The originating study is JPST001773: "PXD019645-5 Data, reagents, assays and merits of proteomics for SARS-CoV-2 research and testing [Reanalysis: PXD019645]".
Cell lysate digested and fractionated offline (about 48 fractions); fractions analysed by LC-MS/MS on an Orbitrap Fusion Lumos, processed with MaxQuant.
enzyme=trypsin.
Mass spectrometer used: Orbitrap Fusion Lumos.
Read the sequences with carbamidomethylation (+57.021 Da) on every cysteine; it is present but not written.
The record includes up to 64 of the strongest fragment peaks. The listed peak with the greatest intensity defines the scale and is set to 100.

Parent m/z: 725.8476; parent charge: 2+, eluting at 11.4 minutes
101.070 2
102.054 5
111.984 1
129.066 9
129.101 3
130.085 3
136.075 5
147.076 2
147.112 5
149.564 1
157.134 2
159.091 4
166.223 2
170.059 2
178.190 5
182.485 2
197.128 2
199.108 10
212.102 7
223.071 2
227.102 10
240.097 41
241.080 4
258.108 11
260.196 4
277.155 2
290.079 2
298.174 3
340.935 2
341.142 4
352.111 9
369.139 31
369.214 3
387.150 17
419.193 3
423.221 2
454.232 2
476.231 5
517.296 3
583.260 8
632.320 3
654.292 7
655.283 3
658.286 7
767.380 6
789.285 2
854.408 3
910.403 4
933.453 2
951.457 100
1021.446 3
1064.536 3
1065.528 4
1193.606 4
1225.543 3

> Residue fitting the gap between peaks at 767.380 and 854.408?
Gap: 87.028 | Match: serine (S) | Residue mass: 87.032

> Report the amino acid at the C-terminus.
Lysine, written K.

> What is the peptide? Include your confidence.
EQEIPSLACEFK (near certain, 99%)

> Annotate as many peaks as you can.
147.112: y1
423.221: y3
583.260: y4
654.292: y5
767.380: y6
854.408: y7
951.457: y8
476.231: y8 2+
1064.536: y9
1193.606: y10
258.108: b2
387.150: b3
129.101: y1-H2O
130.085: y1-NH3
277.155: y2-NH3
419.193: y7-NH3 2+
933.453: y8-H2O
240.097: b2-H2O
241.080: b2-NH3
369.139: b3-H2O
102.054: a1
290.079: internal CE
298.174: internal IPS
369.214: internal PSLA
658.286: internal PSLACE
101.070: Imm-Q

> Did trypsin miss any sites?
No.

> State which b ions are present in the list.
b2 and b3.

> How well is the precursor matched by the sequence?
Taking 725.8478 as the calculated m/z, the error equals -0.2 ppm.